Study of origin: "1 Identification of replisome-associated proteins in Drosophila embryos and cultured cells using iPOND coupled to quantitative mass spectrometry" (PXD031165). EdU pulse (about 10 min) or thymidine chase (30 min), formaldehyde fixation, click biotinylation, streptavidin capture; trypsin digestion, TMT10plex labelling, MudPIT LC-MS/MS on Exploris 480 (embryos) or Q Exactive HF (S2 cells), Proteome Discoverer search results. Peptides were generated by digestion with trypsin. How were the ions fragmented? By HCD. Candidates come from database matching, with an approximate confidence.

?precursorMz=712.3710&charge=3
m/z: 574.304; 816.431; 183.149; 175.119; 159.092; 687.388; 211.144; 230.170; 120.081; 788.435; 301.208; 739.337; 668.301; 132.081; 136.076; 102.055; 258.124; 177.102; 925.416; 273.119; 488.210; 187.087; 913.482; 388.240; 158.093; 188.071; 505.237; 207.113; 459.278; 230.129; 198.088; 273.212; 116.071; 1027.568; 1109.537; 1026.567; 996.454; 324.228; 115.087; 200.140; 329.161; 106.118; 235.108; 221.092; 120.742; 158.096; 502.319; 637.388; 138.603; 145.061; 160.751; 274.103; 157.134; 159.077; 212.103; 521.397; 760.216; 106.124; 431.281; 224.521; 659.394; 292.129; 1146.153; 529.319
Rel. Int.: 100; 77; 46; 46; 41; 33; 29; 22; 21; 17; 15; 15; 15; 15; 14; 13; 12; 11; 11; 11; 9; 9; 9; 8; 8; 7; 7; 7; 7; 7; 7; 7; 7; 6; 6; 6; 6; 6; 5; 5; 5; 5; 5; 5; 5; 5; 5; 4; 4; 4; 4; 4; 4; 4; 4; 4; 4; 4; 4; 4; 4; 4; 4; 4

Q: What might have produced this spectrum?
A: [TMT6plex]-ASADLEPIIAWAYGSADR [confident]

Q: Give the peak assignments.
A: 175.119 y1 | 505.237 y5 | 668.301 y6 | 739.337 y7 | 925.416 y8 | 996.454 y9 | 1109.537 y10 | 301.208 b1 | 388.240 b2 | 459.278 b3 | 574.304 b4 | 687.388 b5 | 816.431 b6 | 913.482 b7 | 1026.567 b8 | 158.093 y1-NH3 | 273.119 y2-NH3 | 488.210 y5-NH3 | 273.212 a1 | 431.281 a3 | 659.394 a5 | 788.435 a6 | 145.061 internal GS | 159.077 internal SA | 183.149 internal PI-CO | 207.113 internal AY-CO | 211.144 internal PI | 221.092 internal YG | 230.129 internal AW-CO | 235.108 internal AY | 258.124 internal AW | 274.103 internal SAD | 292.129 internal AYG | 324.228 internal PII | 329.161 internal AWA | 102.055 Imm-E | 136.076 Imm-Y | 159.092 Imm-W | 230.170 whole tag | 1027.568 b8 iso1

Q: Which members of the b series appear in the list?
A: b1, b2, b3, b4, b5, b6, b7 and b8.

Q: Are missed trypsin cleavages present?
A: No.

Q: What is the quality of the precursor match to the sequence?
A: The error is +0.7 ppm relative to the theoretical m/z of 712.3705.

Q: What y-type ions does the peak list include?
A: y1, y5, y6, y7, y8, y9 and y10.